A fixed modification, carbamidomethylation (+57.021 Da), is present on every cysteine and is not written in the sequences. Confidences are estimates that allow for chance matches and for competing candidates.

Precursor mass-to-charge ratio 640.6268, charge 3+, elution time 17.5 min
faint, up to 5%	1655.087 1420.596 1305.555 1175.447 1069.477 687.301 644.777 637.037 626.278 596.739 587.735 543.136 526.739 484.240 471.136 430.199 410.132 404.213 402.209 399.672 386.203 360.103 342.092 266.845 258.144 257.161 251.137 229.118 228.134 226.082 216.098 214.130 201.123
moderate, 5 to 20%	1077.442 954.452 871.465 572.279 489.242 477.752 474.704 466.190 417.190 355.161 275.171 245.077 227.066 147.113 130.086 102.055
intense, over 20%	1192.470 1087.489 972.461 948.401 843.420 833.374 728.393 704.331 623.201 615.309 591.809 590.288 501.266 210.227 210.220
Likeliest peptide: GRTSSTNEDEDLNPEQK
P(correct): 99%
Competing matches: -
Modified residues: none
Precursor mass error: +4.2 ppm
Bonds covered: 14 of 16
Source protein: Transcription factor 12 (TCF12, Q99081)
Protein positions: 555-571
Organism: Homo sapiens
Fragment assignments: 147.113 -> y1; 275.171 -> y2; 404.213 -> y3; 501.266 -> y4; 251.137 -> y4^2; 615.309 -> y5; 728.393 -> y6; 843.420 -> y7; 972.461 -> y8; 1087.489 -> y9; 214.130 -> b2; 402.209 -> b4; 489.242 -> b5; 590.288 -> b6; 704.331 -> b7; 833.374 -> b8; 417.190 -> b8^2; 948.401 -> b9; 474.704 -> b9^2; 1077.442 -> b10; 1192.470 -> b11; 596.739 -> b11^2; 1305.555 -> b12; 130.086 -> y1-NH3; 257.161 -> y2-H2O; 258.144 -> y2-NH3; 386.203 -> y3-H2O; 484.240 -> y4-NH3; 954.452 -> y8-H2O; 1069.477 -> y9-H2O; 572.279 -> b6-H2O; 687.301 -> b7-NH3; 466.190 -> b9-NH3^2; 1175.447 -> b11-NH3; 587.735 -> b11-H2O^2; 201.123 -> DL-CO internal; 216.098 -> TN internal; 227.066 -> ED-H2O internal; 228.134 -> LN internal; 229.118 -> DL internal; 245.077 -> ED internal; 342.092 -> DED-H2O internal; 355.161 -> PEQ internal; 360.103 -> DED internal; 102.055 -> immonium E

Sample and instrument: Sample from Homo sapiens. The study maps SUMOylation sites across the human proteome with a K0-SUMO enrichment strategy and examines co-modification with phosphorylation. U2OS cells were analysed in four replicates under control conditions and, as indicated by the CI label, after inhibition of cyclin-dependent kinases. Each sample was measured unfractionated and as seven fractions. Recorded for this sample: strain: U2OS; material: cells; extract: SUMO-modified peptides enriched; method: Q Exactive HF, fractionated; fraction: fraction 0. Peptides were generated by digestion with trypsin. The fragments were produced by HCD.